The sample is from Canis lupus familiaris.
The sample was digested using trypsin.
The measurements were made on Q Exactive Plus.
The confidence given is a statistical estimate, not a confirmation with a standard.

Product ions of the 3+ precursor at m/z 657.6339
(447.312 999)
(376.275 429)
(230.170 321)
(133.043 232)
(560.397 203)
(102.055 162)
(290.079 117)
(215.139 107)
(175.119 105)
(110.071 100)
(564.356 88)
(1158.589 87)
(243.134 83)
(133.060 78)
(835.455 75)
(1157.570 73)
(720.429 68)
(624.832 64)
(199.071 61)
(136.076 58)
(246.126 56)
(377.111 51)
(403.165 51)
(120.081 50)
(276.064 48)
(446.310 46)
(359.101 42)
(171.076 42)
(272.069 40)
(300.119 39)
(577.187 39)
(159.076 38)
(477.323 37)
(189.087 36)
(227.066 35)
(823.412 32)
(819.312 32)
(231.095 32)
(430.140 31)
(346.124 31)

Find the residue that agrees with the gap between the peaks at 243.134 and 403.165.
Delta = 160.031; match: cysteine (C) with carbamidomethylation (residue mass 160.031).

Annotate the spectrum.
- 102.055: imm. E
- 133.043: imm. C(cam)
- 159.076: internal SA
- 171.076: internal ST-H2O
- 189.087: internal ST
- 215.139: a2
- 230.170: cleaved tag
- 231.095: internal TE
- 243.134: b2
- 272.069: internal EC(cam)-H2O
- 276.064: internal DC(cam)
- 290.079: internal EC(cam)
- 346.124: internal TED
- 359.101: internal C(cam)ES-H2O
- 376.275: y1
- 377.111: internal C(cam)ES
- 403.165: b3
- 447.312: y2
- 560.397: y3
- 720.429: y4
- 819.312: b7
- 835.455: y5

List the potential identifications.
IEC(cam)ESAESTEDC(cam)IAK(tmt), probability 99%

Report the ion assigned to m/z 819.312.
It is b7 at m/z 819.312: the first 7 residues (IECESAE), charge 1+.